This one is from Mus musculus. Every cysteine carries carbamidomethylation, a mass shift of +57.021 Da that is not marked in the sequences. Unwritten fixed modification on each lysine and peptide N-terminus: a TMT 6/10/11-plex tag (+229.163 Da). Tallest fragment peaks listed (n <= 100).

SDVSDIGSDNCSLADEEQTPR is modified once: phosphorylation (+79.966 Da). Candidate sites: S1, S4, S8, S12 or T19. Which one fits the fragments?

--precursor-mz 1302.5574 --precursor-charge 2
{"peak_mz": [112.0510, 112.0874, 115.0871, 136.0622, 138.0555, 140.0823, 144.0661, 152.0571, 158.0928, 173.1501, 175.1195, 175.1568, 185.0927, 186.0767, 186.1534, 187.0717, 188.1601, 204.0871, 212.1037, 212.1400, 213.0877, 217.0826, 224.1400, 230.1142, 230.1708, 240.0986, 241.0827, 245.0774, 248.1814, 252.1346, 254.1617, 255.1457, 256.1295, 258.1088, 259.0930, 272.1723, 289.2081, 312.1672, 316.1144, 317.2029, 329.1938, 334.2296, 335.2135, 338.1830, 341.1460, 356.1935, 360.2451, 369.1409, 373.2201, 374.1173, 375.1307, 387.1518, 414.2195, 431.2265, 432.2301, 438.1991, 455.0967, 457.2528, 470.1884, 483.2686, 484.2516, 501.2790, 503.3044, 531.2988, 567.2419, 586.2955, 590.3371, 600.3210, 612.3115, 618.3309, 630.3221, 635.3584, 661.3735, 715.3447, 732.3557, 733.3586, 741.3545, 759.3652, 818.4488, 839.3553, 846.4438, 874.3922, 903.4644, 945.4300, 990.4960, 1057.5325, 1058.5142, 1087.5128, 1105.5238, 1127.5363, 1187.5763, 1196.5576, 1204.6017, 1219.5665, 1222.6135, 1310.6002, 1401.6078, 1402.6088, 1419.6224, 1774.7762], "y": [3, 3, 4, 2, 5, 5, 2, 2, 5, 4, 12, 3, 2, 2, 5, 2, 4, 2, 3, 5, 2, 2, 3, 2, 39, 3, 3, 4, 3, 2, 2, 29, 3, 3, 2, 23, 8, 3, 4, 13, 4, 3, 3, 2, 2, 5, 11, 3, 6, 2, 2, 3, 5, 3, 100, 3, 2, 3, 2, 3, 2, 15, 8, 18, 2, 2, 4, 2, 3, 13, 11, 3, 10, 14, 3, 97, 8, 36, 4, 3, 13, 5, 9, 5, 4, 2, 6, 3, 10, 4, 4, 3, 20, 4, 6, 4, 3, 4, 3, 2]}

The site of modification is S12; the peptide is SDVSDIGSDNCS(+79.97)LADEEQTPR. Ion evidence (b8 at 990.4960, b9 at 1105.5238 and b10 at 1219.5665) fits S12, not S8. Modification at S12 explains y4 at 501.2790, y5 at 630.3221 and y6 at 759.3652; modification at T19 does not. The site that agrees with b4 at 618.3309, b5 at 733.3586 and b6 at 846.4438 is S12 and not S4.

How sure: very strong
Marked peaks:
mz,ion
432.2301,b2
733.3586,b5
230.1708,intact tag
759.3652,y6
255.1457,y2-NH3
272.1723,y2
531.2988,b3
501.2790,y4
715.3447,b5-H2O
317.2029,b1
618.3309,b4
846.4438,b6
175.1195,y1
630.3221,y5
1105.5238,b9
903.4644,b7
741.3545,y6-H2O
503.3044,a3
289.2081,a1
373.2201,y3
1058.5142,y9
414.2195,b2-H2O
874.3922,y7
158.0928,y1-NH3
356.1935,y3-NH3
945.4300,y8
1219.5665,b10
590.3371,a4
245.0774,DE internal
818.4488,a6
316.1144,ADE internal
990.4960,b8
1127.5363,y10-H3PO4
1402.6088,y12-H3PO4 13C
241.0827,EE-H2O internal
112.0874,imm(R-NH3)
369.1409,EEQ-H2O internal
612.3115,y5-H2O
240.0986,EQ-H2O internal
483.2686,y4-H2O
212.1037,QT-H2O internal
387.1518,EEQ internal
1401.6078,y12-H3PO4
258.1088,EQ internal
1087.5128,b9-H2O
600.3210,b4-H2O
374.1173,DEE internal
217.0826,DE-CO internal
259.0930,EE internal
187.0717,AD internal
230.1142,QT internal
484.2516,y4-NH3
254.1617,y2-H2O